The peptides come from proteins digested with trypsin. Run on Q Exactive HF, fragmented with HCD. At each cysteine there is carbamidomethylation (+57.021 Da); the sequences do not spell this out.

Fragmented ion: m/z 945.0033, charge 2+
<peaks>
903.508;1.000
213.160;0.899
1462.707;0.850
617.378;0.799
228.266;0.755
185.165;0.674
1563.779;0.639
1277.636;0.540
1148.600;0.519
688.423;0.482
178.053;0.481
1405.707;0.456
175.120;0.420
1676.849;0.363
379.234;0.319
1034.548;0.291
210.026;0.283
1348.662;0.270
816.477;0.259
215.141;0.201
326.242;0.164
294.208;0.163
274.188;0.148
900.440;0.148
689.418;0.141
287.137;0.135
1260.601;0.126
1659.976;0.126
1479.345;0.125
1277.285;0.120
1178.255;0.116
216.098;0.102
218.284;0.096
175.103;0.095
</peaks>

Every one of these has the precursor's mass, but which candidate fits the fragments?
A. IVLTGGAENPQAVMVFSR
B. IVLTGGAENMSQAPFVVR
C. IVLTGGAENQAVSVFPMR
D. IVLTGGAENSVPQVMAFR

B, that is, IVLTGGAENMSQAPFVVR. Tally of matched b and y ions: 11 for A, 16 for B, 11 for C and 11 for D.

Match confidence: 0.99
What each peak is:
175.12: y1
274.19: y2
617.38: y5
688.42: y6
816.48: y7
903.51: y8
1034.55: y9
1148.60: y10
1277.64: y11
1348.66: y12
1405.71: y13
1462.71: y14
1563.78: y15
1676.85: y16
213.16: b2
326.24: b3
1260.60: y11-NH3
185.17: a2
215.14: internal LT
216.10: internal SQ
287.14: internal SQA